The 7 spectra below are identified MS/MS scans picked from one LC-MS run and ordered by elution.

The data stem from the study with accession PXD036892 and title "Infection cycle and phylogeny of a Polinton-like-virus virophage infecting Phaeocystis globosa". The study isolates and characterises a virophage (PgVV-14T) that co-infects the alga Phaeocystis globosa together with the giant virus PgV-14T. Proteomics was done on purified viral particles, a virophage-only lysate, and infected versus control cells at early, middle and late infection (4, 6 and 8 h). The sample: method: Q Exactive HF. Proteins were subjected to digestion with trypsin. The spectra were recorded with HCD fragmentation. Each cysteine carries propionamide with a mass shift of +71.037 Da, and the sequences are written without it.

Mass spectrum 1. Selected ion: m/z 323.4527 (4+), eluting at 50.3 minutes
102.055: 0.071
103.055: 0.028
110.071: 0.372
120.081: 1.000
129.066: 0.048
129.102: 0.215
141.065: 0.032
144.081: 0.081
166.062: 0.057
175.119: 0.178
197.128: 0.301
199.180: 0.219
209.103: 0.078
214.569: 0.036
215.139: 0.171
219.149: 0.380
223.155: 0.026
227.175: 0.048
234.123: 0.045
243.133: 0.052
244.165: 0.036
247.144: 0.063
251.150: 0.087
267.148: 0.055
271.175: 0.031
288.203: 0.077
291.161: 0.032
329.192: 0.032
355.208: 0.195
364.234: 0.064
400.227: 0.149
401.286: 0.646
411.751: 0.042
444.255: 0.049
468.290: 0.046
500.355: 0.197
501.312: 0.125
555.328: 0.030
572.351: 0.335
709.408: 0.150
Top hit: IELLIHATRPK [99%]
Measured neutral mass: 1289.782 Da
Residues the ladder does not order: I1-E2, T8-R9, P10-K11
Matched peaks:
102.055: 0.071 = immonium E
103.055: 0.028 = ?
110.071: 0.372 = immonium H
120.081: 1.000 = ?
129.066: 0.048 = ?
129.102: 0.215 = y1-H2O
141.065: 0.032 = ?
144.081: 0.081 = ?
166.062: 0.057 = ?
175.119: 0.178 = ?
197.128: 0.301 = ?
199.180: 0.219 = ?
209.103: 0.078 = ?
214.569: 0.036 = ?
215.139: 0.171 = a2
219.149: 0.380 = ?
223.155: 0.026 = ?
227.175: 0.048 = ?
234.123: 0.045 = ?
243.133: 0.052 = b2
244.165: 0.036 = y2
247.144: 0.063 = ?
251.150: 0.087 = ?
267.148: 0.055 = ?
271.175: 0.031 = ?
288.203: 0.077 = ?
291.161: 0.032 = ?
329.192: 0.032 = ATR internal
355.208: 0.195 = y6++
364.234: 0.064 = LIH internal
400.227: 0.149 = ?
401.286: 0.646 = ?
411.751: 0.042 = y7++
444.255: 0.049 = ?
468.290: 0.046 = y8++
500.355: 0.197 = ?
501.312: 0.125 = y4
555.328: 0.030 = y5-NH3
572.351: 0.335 = y5
709.408: 0.150 = y6

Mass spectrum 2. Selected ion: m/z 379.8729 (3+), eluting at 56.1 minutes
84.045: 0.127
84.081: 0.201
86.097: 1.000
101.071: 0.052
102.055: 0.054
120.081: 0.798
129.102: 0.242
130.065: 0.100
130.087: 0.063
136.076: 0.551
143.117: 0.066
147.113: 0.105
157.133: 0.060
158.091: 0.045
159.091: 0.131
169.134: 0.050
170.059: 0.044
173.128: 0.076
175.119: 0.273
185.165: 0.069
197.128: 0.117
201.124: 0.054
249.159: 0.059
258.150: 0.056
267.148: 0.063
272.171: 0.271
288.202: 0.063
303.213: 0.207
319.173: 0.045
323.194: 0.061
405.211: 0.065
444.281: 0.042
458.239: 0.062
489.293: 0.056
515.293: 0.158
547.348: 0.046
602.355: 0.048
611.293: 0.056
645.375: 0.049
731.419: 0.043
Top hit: QSLFFPDKR [99%]
Measured neutral mass: 1136.597 Da
Residues the ladder does not order: Q1-F5, P6-D7
Matched peaks:
84.045: 0.127 = immonium Q-NH3
84.081: 0.201 = immonium K-NH3
86.097: 1.000 = immonium L/I
101.071: 0.052 = a1
102.055: 0.054 = ?
120.081: 0.798 = immonium F
129.102: 0.242 = ?
130.065: 0.100 = ?
130.087: 0.063 = ?
136.076: 0.551 = ?
143.117: 0.066 = ?
147.113: 0.105 = ?
157.133: 0.060 = ?
158.091: 0.045 = y1-NH3
159.091: 0.131 = ?
169.134: 0.050 = ?
170.059: 0.044 = ?
173.128: 0.076 = SL-CO internal
175.119: 0.273 = y1
185.165: 0.069 = ?
197.128: 0.117 = ?
201.124: 0.054 = SL internal
249.159: 0.059 = ?
258.150: 0.056 = y4++
267.148: 0.063 = ?
272.171: 0.271 = ?
288.202: 0.063 = ?
303.213: 0.207 = y2
319.173: 0.045 = ?
323.194: 0.061 = ?
405.211: 0.065 = ?
444.281: 0.042 = ?
458.239: 0.062 = b4-H2O
489.293: 0.056 = ?
515.293: 0.158 = y4
547.348: 0.046 = ?
602.355: 0.048 = ?
611.293: 0.056 = ?
645.375: 0.049 = ?
731.419: 0.043 = ?

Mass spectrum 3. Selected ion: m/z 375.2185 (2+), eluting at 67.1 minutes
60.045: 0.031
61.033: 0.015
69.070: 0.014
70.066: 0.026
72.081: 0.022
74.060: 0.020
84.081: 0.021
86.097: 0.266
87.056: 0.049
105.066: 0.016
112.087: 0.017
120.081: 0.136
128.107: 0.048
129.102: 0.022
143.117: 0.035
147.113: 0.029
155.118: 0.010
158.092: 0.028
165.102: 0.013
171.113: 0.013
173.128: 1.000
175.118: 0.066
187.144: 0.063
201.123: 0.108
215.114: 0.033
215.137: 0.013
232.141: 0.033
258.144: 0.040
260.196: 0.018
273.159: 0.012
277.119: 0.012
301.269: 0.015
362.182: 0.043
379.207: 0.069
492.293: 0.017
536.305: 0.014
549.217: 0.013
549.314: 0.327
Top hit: SIGLFGR [99%]
Measured neutral mass: 748.422 Da
Residues the ladder does not order: S1-I2
Matched peaks:
60.045: 0.031 = a1
61.033: 0.015 = ?
69.070: 0.014 = ?
70.066: 0.026 = ?
72.081: 0.022 = ?
74.060: 0.020 = ?
84.081: 0.021 = ?
86.097: 0.266 = immonium L/I
87.056: 0.049 = ?
105.066: 0.016 = ?
112.087: 0.017 = immonium R-NH3
120.081: 0.136 = immonium F
128.107: 0.048 = ?
129.102: 0.022 = ?
143.117: 0.035 = IG-CO internal
147.113: 0.029 = ?
155.118: 0.010 = ?
158.092: 0.028 = y1-NH3
165.102: 0.013 = ?
171.113: 0.013 = IG internal
173.128: 1.000 = a2
175.118: 0.066 = y1
187.144: 0.063 = ?
201.123: 0.108 = b2
215.114: 0.033 = y2-NH3
215.137: 0.013 = ?
232.141: 0.033 = y2
258.144: 0.040 = b3
260.196: 0.018 = ?
273.159: 0.012 = ?
277.119: 0.012 = ?
301.269: 0.015 = ?
362.182: 0.043 = y3-NH3
379.207: 0.069 = y3
492.293: 0.017 = y4
536.305: 0.014 = ?
549.217: 0.013 = ?
549.314: 0.327 = y5

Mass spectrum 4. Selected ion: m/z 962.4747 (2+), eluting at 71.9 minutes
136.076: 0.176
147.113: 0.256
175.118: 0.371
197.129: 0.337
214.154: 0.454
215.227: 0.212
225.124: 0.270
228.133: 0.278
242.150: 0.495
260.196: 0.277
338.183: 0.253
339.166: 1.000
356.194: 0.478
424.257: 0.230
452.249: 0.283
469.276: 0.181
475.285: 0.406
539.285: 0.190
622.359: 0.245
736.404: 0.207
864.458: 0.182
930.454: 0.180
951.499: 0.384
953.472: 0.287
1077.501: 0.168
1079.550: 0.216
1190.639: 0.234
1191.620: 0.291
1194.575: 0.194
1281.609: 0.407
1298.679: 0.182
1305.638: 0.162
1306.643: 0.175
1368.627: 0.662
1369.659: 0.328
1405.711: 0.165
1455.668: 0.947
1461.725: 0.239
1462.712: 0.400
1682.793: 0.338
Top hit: QLNLSSSDQSQNFSQLK [99%]
Measured neutral mass: 1922.935 Da
Residues the ladder does not order: Q1-L2, S14-Q15
Matched peaks:
136.076: 0.176 = ?
147.113: 0.256 = y1
175.118: 0.371 = ?
197.129: 0.337 = ?
214.154: 0.454 = a2
215.227: 0.212 = ?
225.124: 0.270 = b2-NH3
228.133: 0.278 = LN internal
242.150: 0.495 = b2
260.196: 0.277 = y2
338.183: 0.253 = b3-H2O
339.166: 1.000 = b3-NH3
356.194: 0.478 = b3
424.257: 0.230 = ?
452.249: 0.283 = b4-NH3
469.276: 0.181 = b4
475.285: 0.406 = y4
539.285: 0.190 = b5-NH3
622.359: 0.245 = y5
736.404: 0.207 = y6
864.458: 0.182 = y7
930.454: 0.180 = ?
951.499: 0.384 = y8
953.472: 0.287 = p-H2O++
1077.501: 0.168 = ?
1079.550: 0.216 = y9
1190.639: 0.234 = ?
1191.620: 0.291 = ?
1194.575: 0.194 = y10
1281.609: 0.407 = y11
1298.679: 0.182 = ?
1305.638: 0.162 = ?
1306.643: 0.175 = ?
1368.627: 0.662 = y12
1369.659: 0.328 = ?
1405.711: 0.165 = ?
1455.668: 0.947 = y13
1461.725: 0.239 = ?
1462.712: 0.400 = ?
1682.793: 0.338 = y15

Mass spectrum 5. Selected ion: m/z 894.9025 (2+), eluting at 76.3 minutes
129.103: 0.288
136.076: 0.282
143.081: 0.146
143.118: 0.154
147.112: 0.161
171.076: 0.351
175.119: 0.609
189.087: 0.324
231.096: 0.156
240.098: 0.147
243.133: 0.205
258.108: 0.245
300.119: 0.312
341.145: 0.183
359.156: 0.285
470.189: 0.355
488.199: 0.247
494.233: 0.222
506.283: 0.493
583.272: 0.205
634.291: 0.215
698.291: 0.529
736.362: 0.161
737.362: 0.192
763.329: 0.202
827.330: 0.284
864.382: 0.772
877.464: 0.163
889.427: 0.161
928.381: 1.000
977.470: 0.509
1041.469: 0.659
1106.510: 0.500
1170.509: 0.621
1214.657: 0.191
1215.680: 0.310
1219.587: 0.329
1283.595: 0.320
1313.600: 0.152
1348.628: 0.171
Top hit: STSTELEITEGM[Oxidation]GFDR [99%]
Measured neutral mass: 1787.790 Da
Residues the ladder does not order: S1-T2, S3-E5, G11-M12, G13-D15
Matched peaks:
129.103: 0.288 = ?
136.076: 0.282 = ?
143.081: 0.146 = ?
143.118: 0.154 = ?
147.112: 0.161 = ?
171.076: 0.351 = b2-H2O
175.119: 0.609 = y1
189.087: 0.324 = b2
231.096: 0.156 = TE internal
240.098: 0.147 = ?
243.133: 0.205 = EL internal
258.108: 0.245 = b3-H2O
300.119: 0.312 = ?
341.145: 0.183 = ?
359.156: 0.285 = b4-H2O
470.189: 0.355 = ?
488.199: 0.247 = b5-H2O
494.233: 0.222 = y4
506.283: 0.493 = ?
583.272: 0.205 = ?
634.291: 0.215 = y6-CH4SO
698.291: 0.529 = y6
736.362: 0.161 = ?
737.362: 0.192 = ?
763.329: 0.202 = ?
827.330: 0.284 = y7
864.382: 0.772 = y8-CH4SO
877.464: 0.163 = ?
889.427: 0.161 = ?
928.381: 1.000 = y8
977.470: 0.509 = y9-CH4SO
1041.469: 0.659 = y9
1106.510: 0.500 = y10-CH4SO
1170.509: 0.621 = y10
1214.657: 0.191 = ?
1215.680: 0.310 = ?
1219.587: 0.329 = y11-CH4SO
1283.595: 0.320 = y11
1313.600: 0.152 = ?
1348.628: 0.171 = y12-CH4SO

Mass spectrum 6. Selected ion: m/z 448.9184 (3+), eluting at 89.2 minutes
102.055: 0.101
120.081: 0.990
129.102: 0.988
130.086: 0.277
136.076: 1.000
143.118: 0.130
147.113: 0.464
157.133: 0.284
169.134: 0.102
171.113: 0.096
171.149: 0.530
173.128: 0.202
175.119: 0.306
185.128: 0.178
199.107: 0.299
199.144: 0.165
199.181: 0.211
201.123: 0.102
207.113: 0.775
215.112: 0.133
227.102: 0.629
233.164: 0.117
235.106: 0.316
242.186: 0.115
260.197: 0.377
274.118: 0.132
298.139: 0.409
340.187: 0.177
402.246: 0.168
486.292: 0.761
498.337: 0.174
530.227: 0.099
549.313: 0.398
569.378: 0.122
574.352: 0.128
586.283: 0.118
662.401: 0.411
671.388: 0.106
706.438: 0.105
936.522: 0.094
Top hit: VVPEAYSIPELK [90%]
Measured neutral mass: 1343.733 Da
Residues the ladder does not order: P3-I8, P9-E10
Matched peaks:
102.055: 0.101 = immonium E
120.081: 0.990 = ?
129.102: 0.988 = y1-H2O
130.086: 0.277 = y1-NH3
136.076: 1.000 = immonium Y
143.118: 0.130 = ?
147.113: 0.464 = y1
157.133: 0.284 = ?
169.134: 0.102 = ?
171.113: 0.096 = ?
171.149: 0.530 = a2
173.128: 0.202 = ?
175.119: 0.306 = ?
185.128: 0.178 = ?
199.107: 0.299 = ?
199.144: 0.165 = b2
199.181: 0.211 = ?
201.123: 0.102 = ?
207.113: 0.775 = ?
215.112: 0.133 = ?
227.102: 0.629 = ?
233.164: 0.117 = ?
235.106: 0.316 = ?
242.186: 0.115 = y2-H2O
260.197: 0.377 = y2
274.118: 0.132 = ?
298.139: 0.409 = PEA internal
340.187: 0.177 = IPE internal
402.246: 0.168 = ?
486.292: 0.761 = y4
498.337: 0.174 = ?
530.227: 0.099 = ?
549.313: 0.398 = ?
569.378: 0.122 = ?
574.352: 0.128 = ?
586.283: 0.118 = ?
662.401: 0.411 = ?
671.388: 0.106 = ?
706.438: 0.105 = ?
936.522: 0.094 = ?

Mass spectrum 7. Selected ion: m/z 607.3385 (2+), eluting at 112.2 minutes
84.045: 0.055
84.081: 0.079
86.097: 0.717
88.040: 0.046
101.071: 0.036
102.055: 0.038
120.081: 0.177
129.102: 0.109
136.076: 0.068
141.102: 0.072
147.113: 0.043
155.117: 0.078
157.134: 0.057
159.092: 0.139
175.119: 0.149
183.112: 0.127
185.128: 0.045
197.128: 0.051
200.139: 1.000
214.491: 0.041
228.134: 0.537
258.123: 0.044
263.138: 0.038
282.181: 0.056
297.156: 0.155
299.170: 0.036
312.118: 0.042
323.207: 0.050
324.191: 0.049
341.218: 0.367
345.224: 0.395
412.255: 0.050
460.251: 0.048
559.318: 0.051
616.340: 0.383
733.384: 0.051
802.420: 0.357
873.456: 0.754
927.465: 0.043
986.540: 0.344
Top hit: NLIAWGVDGLR [99%]
Measured neutral mass: 1212.662 Da
Residues the ladder does not order: N1-L2, G9-L10
Matched peaks:
84.045: 0.055 = ?
84.081: 0.079 = ?
86.097: 0.717 = immonium L/I
88.040: 0.046 = immonium D
101.071: 0.036 = ?
102.055: 0.038 = ?
120.081: 0.177 = ?
129.102: 0.109 = ?
136.076: 0.068 = ?
141.102: 0.072 = ?
147.113: 0.043 = ?
155.117: 0.078 = ?
157.134: 0.057 = IA-CO internal
159.092: 0.139 = immonium W
175.119: 0.149 = y1
183.112: 0.127 = ?
185.128: 0.045 = IA internal
197.128: 0.051 = ?
200.139: 1.000 = a2
214.491: 0.041 = ?
228.134: 0.537 = b2
258.123: 0.044 = AW internal
263.138: 0.038 = ?
282.181: 0.056 = ?
297.156: 0.155 = ?
299.170: 0.036 = ?
312.118: 0.042 = ?
323.207: 0.050 = b3-H2O
324.191: 0.049 = b3-NH3
341.218: 0.367 = b3
345.224: 0.395 = y3
412.255: 0.050 = b4
460.251: 0.048 = y4
559.318: 0.051 = y5
616.340: 0.383 = y6
733.384: 0.051 = ?
802.420: 0.357 = y7
873.456: 0.754 = y8
927.465: 0.043 = ?
986.540: 0.344 = y9